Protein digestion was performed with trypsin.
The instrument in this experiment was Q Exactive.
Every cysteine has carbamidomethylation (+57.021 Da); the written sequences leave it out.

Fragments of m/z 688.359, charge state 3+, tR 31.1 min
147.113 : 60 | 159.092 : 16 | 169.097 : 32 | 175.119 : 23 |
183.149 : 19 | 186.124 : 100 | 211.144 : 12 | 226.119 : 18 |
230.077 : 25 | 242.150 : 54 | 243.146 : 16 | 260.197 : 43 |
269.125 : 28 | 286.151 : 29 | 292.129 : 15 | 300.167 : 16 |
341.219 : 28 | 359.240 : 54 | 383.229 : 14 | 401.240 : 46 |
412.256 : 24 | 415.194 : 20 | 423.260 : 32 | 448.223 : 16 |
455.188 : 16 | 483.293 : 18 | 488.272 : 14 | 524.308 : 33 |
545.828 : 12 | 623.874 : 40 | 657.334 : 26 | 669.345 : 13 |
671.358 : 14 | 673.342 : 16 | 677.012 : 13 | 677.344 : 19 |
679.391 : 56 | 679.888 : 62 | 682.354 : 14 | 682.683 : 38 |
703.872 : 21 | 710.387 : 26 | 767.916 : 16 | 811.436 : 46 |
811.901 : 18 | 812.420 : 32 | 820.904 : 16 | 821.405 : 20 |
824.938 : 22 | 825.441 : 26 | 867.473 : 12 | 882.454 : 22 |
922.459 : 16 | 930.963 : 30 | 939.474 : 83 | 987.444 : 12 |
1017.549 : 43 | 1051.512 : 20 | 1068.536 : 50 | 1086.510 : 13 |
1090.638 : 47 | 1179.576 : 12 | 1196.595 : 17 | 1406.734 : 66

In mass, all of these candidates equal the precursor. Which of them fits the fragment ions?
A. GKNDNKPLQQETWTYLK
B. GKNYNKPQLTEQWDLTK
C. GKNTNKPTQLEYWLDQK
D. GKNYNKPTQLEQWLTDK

A, which is GKNDNKPLQQETWTYLK.

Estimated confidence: very high, 99%
Fragment assignments: 186.124 -> b2, 939.474 -> y15^2, 1406.734 -> y11, 147.113 -> y1, 242.150 -> LQ internal, 1068.536 -> y8, 811.436 -> y6, 260.197 -> y2, 682.683 -> p-NH3^3, 524.308 -> y4, 169.097 -> b2-NH3, 423.260 -> y3, 930.963 -> y15-NH3^2, 710.387 -> y5, 825.441 -> y13^2 M+1, 657.334 -> b6, 230.077 -> ND internal, 882.454 -> y14^2, 824.938 -> y13^2, 703.872 -> y11^2, 821.405 -> b14^2 M+1, 415.194 -> b4, 1051.512 -> y8-NH3, 677.344 -> b12^2, 183.149 -> PL-CO internal, 811.901 -> b14-H2O^2, 1196.595 -> y9, 767.916 -> y12^2, 159.092 -> immonium W, 300.167 -> b3, 820.904 -> b14^2, 243.146 -> KN internal, 682.354 -> p-H2O^3, 669.345 -> y16^3, 867.473 -> b8, 211.144 -> PL internal, 1179.576 -> y9-NH3